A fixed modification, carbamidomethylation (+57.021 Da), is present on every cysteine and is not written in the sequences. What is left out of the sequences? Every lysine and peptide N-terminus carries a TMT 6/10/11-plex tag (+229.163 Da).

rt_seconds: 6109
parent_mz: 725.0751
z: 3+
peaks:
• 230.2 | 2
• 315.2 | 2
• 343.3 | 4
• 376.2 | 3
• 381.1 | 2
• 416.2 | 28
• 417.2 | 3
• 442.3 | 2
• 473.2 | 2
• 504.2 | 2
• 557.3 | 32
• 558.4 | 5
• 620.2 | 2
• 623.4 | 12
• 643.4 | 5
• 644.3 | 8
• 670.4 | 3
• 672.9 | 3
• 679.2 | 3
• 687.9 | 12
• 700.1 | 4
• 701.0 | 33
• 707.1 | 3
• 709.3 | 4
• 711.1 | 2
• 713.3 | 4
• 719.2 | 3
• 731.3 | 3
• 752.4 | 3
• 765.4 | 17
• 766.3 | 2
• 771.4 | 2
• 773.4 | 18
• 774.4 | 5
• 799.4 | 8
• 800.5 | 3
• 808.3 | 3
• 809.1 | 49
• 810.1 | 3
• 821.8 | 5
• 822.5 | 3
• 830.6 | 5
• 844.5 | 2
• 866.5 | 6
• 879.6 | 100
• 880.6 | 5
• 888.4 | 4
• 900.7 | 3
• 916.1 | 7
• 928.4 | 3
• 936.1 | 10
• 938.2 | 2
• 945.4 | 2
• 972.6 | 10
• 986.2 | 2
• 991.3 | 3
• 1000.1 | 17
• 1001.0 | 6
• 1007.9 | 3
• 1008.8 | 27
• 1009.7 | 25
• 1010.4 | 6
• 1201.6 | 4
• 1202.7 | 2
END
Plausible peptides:
#1 LVDIEEKDELDLQR [near certain, 99%]
Modified residues: only the fixed ones; Formula: C89[13C]8H163N21[15N]2O32; Calculated mass: 2172.2044 Da; Mass error: -0.4 ppm; Share of listed intensity explained: 71%; Cleavages seen: 12 of 13; Observed mass: 2172.203 Da; Order not shown by the fragments: L10-D11
Peak assignments:
416.2  y3+
644.3  y5+
773.4  y6+
888.4  y7+
623.4  y8++
687.9  y9++
752.4  y10++
809.1  y11++
866.5  y12++
916.1  y13++
343.3  b1+
442.3  b2+
557.3  b3+
670.4  b4+
799.4  b5+
928.4  b6+
643.4  b7++
701.0  b8++
765.4  b9++
879.6  b11++
936.1  b12++
1000.1  b13++
315.2  a1+
417.2  y3+ isotope
558.4  b3+ isotope
774.4  y6+ isotope
800.5  b5+ isotope

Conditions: The sample originates from Homo sapiens. Sample conditions: strain: SH-SY5Y; material: cell lysate; extract: streptavidin enrichment of probe-labelled proteins. Protease: trypsin. Spectra were acquired by CID fragmentation; the instrument was Orbitrap Fusion Lumos. Low-resolution MS/MS; allow 0.5 m/z on fragment masses.